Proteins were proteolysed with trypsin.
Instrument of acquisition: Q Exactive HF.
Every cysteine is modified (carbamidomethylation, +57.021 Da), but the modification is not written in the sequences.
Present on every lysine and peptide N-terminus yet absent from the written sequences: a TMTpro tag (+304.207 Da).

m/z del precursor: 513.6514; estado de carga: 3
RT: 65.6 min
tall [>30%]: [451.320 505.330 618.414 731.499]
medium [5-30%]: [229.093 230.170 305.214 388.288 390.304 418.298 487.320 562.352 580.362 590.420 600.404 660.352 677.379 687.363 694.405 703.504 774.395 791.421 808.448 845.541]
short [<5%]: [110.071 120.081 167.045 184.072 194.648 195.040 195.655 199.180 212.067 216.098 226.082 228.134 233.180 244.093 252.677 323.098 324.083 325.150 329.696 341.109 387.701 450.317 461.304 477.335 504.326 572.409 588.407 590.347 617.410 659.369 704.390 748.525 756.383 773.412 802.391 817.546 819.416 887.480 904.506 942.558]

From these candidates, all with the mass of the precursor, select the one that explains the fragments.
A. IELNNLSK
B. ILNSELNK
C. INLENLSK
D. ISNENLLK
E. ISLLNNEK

ISLLNNEK, option E. b and y ions with a match: 2 for A, 2 for B, 2 for C, 3 for D and 9 for E.

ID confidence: secure
Peak identities: 216.098 (int. NE-CO), 226.082 (int. NE-H2O), 228.134 (int. LN), 229.093 (int. NN), 244.093 (int. NE), 305.214 (tag ion), 390.304 (a1), 418.298 (b1), 451.320 (y1), 477.335 (a2), 487.320 (b2-H2O), 505.330 (b2), 562.352 (y2-H2O), 580.362 (y2), 590.420 (a3), 600.404 (b3-H2O), 618.414 (b3), 677.379 (y3-NH3), 694.405 (y3), 703.504 (a4), 731.499 (b4), 791.421 (y4-NH3), 808.448 (y4), 817.546 (a5), 845.541 (b5), 904.506 (y5-NH3), 942.558 (b6-NH3)